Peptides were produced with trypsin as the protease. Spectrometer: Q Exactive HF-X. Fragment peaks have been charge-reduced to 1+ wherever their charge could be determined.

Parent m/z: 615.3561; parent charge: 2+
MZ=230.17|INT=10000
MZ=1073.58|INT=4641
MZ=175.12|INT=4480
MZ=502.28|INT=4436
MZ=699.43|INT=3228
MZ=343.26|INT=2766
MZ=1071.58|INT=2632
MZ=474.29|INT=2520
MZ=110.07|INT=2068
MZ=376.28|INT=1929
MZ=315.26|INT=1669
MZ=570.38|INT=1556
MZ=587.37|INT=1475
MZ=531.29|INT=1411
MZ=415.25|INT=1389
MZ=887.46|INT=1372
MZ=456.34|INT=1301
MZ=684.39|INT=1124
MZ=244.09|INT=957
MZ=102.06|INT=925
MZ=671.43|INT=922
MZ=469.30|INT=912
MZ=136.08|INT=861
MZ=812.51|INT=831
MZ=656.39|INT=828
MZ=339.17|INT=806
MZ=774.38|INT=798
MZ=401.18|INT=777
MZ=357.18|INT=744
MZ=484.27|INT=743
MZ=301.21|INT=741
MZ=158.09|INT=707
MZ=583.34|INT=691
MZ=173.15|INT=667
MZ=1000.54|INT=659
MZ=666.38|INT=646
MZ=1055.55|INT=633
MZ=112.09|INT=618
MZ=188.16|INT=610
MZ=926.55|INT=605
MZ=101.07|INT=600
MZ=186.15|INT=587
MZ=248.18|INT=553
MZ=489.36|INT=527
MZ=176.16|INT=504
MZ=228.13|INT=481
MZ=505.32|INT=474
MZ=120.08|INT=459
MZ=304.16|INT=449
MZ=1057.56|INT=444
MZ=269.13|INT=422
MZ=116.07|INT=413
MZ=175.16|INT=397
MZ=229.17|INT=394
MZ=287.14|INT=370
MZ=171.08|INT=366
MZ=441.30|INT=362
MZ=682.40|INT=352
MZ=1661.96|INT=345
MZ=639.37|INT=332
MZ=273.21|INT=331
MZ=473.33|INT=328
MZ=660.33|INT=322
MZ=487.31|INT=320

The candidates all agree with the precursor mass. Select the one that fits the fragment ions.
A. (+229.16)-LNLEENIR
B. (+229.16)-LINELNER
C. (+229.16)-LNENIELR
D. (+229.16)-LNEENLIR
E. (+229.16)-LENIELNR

Candidate B: (+229.16)-LINELNER.

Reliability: high
Assigned peaks:
* 230.17 = tag ion
* 175.12 = y1
* 699.43 = b4
* 343.26 = b1
* 315.26 = a1
* 570.38 = b3
* 531.29 = y4
* 887.46 = y7
* 456.34 = b2
* 102.06 = immonium E
* 671.43 = a4
* 812.51 = b5
* 339.17 = internal INE-18
* 774.38 = y6
* 401.18 = y3-17
* 357.18 = internal INE
* 158.09 = y1-17
* 112.09 = immonium R-17
* 926.55 = b6
* 304.16 = y2
* 287.14 = y2-17
* 682.40 = b4-17
* 660.33 = y5